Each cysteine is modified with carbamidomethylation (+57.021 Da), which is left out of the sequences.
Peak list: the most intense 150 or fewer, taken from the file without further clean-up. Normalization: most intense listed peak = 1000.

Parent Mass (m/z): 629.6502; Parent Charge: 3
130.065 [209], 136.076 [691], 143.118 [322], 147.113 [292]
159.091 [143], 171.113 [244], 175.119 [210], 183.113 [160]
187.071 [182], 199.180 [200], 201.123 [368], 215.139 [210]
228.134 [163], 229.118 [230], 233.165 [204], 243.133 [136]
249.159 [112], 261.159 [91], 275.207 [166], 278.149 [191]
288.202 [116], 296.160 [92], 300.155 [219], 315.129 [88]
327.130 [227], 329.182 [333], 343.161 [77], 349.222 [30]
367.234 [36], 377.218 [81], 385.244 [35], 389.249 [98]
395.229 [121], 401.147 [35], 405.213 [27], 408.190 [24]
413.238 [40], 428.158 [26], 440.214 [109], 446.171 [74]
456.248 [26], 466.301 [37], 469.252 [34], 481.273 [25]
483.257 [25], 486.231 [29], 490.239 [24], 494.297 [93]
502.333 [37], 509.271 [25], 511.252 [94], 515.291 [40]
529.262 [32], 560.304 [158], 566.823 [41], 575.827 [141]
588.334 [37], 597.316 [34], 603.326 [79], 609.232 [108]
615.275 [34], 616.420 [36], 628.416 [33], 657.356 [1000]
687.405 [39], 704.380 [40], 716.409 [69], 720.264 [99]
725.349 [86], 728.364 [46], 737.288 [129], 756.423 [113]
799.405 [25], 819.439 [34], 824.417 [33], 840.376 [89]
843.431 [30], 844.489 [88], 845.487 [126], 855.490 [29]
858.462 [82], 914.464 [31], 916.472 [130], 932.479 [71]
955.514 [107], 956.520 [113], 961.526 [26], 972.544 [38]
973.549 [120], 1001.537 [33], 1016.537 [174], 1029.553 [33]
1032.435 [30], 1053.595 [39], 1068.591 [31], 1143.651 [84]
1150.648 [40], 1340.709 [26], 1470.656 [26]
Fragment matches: 147.11 y1, 560.30 y6, 657.36 y7, 329.18 y7++, 756.42 y8, 855.49 y9, 1053.60 y11, 1150.65 y12, 575.83 y12++, 446.17 b4, 609.23 b5, 737.29 b6, 1032.44 b9, 201.12 y2-NH3, 566.82 y12-H2O++, 428.16 b4-H2O, 720.26 b6-NH3, 278.15 internal PPT-H2O, 296.16 internal PPT, 300.16 internal DLA, 327.13 internal PGGD, 343.16 internal GGDL, 395.23 internal PPTV, 440.21 internal PGGDL, 486.23 internal YQPP, 494.30 internal PPTVV, 511.25 internal PGGDLA, 136.08 imm Y
Potential peptides:
1) CGIN[+0.9840]YQPPTVVPGGDLAK 98%
Mods: deamidation on N4
Elemental formula: C83H131N21O27S
Theoretical neutral mass: 1885.9244 Da
Intensity explained: 45%
Bond coverage: 9 of 17
Order not shown by the fragments: C1-N4, P8-T9, G13-A17

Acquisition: Proteolytic enzyme: trypsin. The measurements were made on Q Exactive HF.